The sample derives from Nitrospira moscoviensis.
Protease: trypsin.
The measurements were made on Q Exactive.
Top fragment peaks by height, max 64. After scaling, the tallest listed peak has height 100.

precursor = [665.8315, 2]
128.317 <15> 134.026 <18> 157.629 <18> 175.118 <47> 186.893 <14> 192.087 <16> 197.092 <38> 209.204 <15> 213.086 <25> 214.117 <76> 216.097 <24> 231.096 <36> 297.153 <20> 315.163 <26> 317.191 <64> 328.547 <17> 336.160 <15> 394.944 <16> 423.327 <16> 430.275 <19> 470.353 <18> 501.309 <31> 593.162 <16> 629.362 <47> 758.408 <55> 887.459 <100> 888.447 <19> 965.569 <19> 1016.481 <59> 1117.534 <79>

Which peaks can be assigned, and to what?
{"175.118": "y1 +R", "317.191": "y3 +AA", "430.275": "y4 +L", "501.309": "y5 +A", "629.362": "y6 +Q", "758.408": "y7 +E", "887.459": "y8 +E", "1016.481": "y9 +E", "1117.534": "y10 +T", "214.117": "b2 +VN", "315.163": "b3 +T", "197.092": "b2-17", "297.153": "b3-18", "213.086": "int(TE-18)", "216.097": "int(NT)", "231.096": "int(TE)"}

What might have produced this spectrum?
{"VNTEEEQALAAR": 0.99}

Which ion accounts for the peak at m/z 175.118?
The peak at m/z 175.118 is y1: the last residue (R), charge 1+.